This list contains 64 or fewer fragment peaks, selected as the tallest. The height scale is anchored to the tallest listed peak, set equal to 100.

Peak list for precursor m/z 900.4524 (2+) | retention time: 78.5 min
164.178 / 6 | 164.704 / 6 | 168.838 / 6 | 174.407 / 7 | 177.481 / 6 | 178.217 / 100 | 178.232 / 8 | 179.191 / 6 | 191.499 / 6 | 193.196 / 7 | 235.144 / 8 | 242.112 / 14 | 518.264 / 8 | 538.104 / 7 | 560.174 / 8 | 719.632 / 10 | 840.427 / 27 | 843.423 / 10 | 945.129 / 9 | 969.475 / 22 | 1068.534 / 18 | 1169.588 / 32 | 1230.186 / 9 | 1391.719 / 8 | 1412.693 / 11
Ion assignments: y6 = 840.427; y7 = 969.475; y8 = 1068.534; y9 = 1169.588; b3 = 242.112
Candidates, best first: {"(+42.01)-AAGFK(+114.04)TVEPLEYYR": "90%"}
Formula: C83H122N20O25
Calculated mass: 1798.8890 Da
Precursor error: +0.7 ppm
Organism: Homo sapiens
Neutral mass: 1798.890 Da

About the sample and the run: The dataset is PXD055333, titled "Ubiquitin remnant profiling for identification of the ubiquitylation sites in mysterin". Source organism: Homo sapiens. Conditions of this sample: strain: HEK293T; material: cells; genotype: mysterin RING finger and RZ finger mutant (H4014N/H4509A) overexpression; extract: K-ε-GG ubiquitin remnant peptide enrichment. Protease: trypsin. The peptide ions were fragmented by HCD; the mass spectrometer was Orbitrap Fusion Lumos.